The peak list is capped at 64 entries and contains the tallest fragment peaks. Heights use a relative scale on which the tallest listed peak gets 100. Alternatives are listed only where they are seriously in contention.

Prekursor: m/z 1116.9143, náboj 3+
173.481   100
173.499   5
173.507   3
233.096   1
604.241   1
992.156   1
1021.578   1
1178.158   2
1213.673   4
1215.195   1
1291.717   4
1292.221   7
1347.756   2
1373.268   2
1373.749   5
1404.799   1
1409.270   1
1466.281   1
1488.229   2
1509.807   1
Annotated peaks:
- 233.096: a(2)
- 604.241: b(6)
- 1178.158: y(23)^2+
- 1213.673: y(24)^2+
- 1291.717: y(26)^2+
- 1292.221: y(26)^2+ 13C
- 1347.756: y(13)
- 1373.268: y(27)^2+
- 1404.799: y(14)
Peptide call: C(cm)VASNAYGVAQSVVTLSVHGPPTVSVLPEGPVR (toss-up, 60%)
Observed mass: 3347.721 Da

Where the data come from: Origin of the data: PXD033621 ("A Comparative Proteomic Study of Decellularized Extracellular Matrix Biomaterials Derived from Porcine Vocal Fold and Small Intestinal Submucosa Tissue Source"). The biological source of the sample is Sus scrofa. Recorded for this sample: material: vocal fold; treatment: native (not decellularized). The protease here was trypsin. Source instrument: Orbitrap Fusion.